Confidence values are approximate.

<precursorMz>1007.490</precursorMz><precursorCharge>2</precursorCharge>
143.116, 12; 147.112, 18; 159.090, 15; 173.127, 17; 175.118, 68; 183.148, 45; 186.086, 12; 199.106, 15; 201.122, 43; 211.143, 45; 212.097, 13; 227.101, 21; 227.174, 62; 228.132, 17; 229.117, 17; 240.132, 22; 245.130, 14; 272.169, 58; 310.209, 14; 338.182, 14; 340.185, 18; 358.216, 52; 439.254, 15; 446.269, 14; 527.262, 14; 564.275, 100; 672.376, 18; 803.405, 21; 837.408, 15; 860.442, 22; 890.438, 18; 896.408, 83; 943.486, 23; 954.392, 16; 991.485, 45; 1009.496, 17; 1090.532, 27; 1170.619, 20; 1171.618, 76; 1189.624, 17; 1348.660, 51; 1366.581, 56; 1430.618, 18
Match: LLMLIEM[Oxidation]SLQM[Oxidation]DPEYR, 90%
Modifications: oxidation on M7 and oxidation on M11
Elemental formula: C87H144N20O28S3
Theoretical neutral mass: 2012.9621 Da
Bond coverage: 6 of 15
From protein: Vesicle-fusing ATPase (Nsf, P46460)
Position in protein: 710-725
Protein's organism: Mus musculus
Observed mass: 2012.965 Da
Fragment annotation: y1 (175.118), b2 (227.174), y2 (338.182), b3 (358.216), y4 (564.275), y7 (954.392), b10-18 (1170.619), b10-17 (1171.618), y11-64 (1366.581)

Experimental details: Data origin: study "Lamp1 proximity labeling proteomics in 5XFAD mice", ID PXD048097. Taxonomy: Mus musculus. Experimental condition: treatment: proximity labeling with Lamp1 bait. The peptides result from digestion with trypsin. Mass spectrometer: Q Exactive. Fragmentation method: HCD.